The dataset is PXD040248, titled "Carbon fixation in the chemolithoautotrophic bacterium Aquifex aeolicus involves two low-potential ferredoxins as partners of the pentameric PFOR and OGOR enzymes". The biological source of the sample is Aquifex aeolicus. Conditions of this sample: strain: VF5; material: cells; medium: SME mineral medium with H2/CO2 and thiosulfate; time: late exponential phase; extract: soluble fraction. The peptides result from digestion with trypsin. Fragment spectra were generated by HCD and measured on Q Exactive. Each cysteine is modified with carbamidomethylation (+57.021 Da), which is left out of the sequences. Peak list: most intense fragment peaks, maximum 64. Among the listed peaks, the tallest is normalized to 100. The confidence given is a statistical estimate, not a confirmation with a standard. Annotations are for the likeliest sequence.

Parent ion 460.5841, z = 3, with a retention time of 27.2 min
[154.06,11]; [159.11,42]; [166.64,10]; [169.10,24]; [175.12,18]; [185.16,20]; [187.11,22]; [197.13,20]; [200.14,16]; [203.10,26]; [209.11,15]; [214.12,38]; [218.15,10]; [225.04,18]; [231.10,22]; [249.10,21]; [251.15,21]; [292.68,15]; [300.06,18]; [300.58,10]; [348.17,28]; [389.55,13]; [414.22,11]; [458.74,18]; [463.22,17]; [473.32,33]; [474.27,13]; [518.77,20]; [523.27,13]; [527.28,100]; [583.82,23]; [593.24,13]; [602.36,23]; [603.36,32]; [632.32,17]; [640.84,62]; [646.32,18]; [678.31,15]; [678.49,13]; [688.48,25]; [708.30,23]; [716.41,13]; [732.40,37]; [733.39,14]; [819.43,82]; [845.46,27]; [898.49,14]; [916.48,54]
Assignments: y4 473.32, y5 602.36, y6 716.41, y7 845.46, y8 916.48, y8^2 458.74, y9^2 527.28, y10^2 583.82, y10^3 389.55, y11^2 640.84, b2 214.12, y3-NH3^2 200.14, y5-H2O^2 292.68, y7-H2O^2 414.22, y8-H2O 898.49, y9-NH3^2 518.77, y11-NH3^2 632.32, b6-H2O 646.32, internal LH 251.15
Putative IDs:
1. VNLHAENEGLRK 99%
Mods: none | Calculated mass: 1378.7317 Da | Precursor error: -0.9 ppm | Cleavages seen: 8 of 11 | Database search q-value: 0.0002 | Organism: Aquifex aeolicus | Observed mass: 1378.730 Da | Residues whose order the peaks leave open: G9-K12